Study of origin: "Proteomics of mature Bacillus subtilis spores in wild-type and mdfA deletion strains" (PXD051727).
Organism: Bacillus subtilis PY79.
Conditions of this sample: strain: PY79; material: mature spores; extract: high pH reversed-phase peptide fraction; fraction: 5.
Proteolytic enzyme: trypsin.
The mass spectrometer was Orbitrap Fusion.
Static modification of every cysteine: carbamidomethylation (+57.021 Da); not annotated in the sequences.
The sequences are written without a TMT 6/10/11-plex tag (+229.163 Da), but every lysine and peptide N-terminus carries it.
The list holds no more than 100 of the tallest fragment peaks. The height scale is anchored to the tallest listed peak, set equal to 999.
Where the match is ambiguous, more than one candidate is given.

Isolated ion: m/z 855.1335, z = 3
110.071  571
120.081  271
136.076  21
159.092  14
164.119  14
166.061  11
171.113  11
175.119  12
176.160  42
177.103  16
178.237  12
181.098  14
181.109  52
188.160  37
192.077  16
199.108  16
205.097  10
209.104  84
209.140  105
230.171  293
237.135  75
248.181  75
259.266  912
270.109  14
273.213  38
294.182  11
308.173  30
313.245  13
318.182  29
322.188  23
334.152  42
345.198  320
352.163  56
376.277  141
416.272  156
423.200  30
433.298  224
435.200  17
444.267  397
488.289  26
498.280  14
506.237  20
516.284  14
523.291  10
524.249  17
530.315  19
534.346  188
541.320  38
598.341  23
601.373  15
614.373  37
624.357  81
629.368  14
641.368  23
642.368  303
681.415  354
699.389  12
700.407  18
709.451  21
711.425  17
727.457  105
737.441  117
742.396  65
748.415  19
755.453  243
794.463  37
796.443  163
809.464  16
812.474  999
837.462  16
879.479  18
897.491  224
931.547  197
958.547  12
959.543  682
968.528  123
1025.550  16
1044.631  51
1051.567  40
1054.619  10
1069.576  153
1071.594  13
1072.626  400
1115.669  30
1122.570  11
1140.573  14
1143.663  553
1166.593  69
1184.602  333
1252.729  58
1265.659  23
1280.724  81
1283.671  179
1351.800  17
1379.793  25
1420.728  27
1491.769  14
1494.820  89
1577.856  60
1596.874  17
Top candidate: DVPTIGFLAHVDTATDFTGK
Certainty: almost certain, 99%
Chemical formula: C111[13C]8H185N25[15N]2O35
Monoisotopic mass: 2562.3735 Da
Explained intensity: 84%
Bonds covered: 19 of 19
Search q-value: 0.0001
Protein match: Peptidase T (pepT, P55179)
Organism: Bacillus subtilis
Interpreted peaks: 376.277 is y1 | 433.298 is y2 | 534.346 is y3 | 681.415 is y4 | 796.443 is y5 | 897.491 is y6 | 968.528 is y7 | 1069.576 is y8 | 1184.602 is y9 | 1283.671 is y10 | 1420.728 is y11 | 1491.769 is y12 | 345.198 is b1 | 444.267 is b2 | 541.320 is b3 | 642.368 is b4 | 755.453 is b5 | 812.474 is b6 | 959.543 is b7 | 1072.626 is b8 | 1143.663 is b9 | 1280.724 is b10 | 1379.793 is b11 | 1494.820 is b12 | 879.479 is y6-H2O | 1051.567 is y8-H2O | 1166.593 is y9-H2O | 1265.659 is y10-H2O | 624.357 is b4-H2O | 737.441 is b5-H2O | 794.463 is b6-H2O | 1054.619 is b8-H2O | 1577.856 is b13-H2O | 416.272 is a2 | 614.373 is a4 | 727.457 is a5 | 931.547 is a7 | 1044.631 is a8 | 1115.669 is a9 | 1252.729 is a10 | 1351.800 is a11 | 171.113 is internal-IG | 177.103 is internal-GF-CO | 181.098 is internal-PT-H2O | 181.109 is internal-AH-CO | 199.108 is internal-PT | 205.097 is internal-GF | 209.104 is internal-AH | 209.140 is internal-HV-CO | 237.135 is internal-HV | 308.173 is internal-AHV | 318.182 is internal-IGF | 322.188 is internal-LAH | 352.163 is internal-HVD | 423.200 is internal-AHVD | 516.284 is internal-PTIGF | 629.368 is internal-PTIGFL | 110.071 is H immonium | 120.081 is F immonium | 230.171 is cleaved tag